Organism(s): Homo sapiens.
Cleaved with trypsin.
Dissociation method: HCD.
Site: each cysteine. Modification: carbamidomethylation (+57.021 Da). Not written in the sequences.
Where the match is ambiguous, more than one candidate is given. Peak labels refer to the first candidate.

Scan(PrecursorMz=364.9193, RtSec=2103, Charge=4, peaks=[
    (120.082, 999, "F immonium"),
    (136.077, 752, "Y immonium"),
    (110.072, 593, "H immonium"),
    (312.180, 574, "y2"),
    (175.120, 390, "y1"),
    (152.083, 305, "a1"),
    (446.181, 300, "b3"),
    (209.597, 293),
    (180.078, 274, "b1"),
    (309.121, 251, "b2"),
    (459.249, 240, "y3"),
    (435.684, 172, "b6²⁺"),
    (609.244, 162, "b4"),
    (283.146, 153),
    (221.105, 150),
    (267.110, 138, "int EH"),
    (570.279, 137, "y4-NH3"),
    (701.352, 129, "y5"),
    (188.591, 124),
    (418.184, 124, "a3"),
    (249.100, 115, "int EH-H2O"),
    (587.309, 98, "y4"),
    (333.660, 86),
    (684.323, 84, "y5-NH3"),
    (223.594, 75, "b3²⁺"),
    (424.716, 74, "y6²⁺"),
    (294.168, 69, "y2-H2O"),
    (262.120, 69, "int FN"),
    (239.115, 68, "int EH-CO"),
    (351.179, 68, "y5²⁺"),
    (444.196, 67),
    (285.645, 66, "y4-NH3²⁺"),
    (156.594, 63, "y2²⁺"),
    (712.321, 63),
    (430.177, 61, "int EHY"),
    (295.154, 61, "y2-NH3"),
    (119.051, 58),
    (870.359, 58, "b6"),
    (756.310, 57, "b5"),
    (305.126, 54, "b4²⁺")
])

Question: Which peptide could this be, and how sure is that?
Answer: [Acetyl]-HEHYFNQFHR
Posterior probability: 99%
Close rivals: none found

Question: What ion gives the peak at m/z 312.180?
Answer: m/z: 312.180 | Ion: y2 | Description: the last 2 residues (HR), charge 1+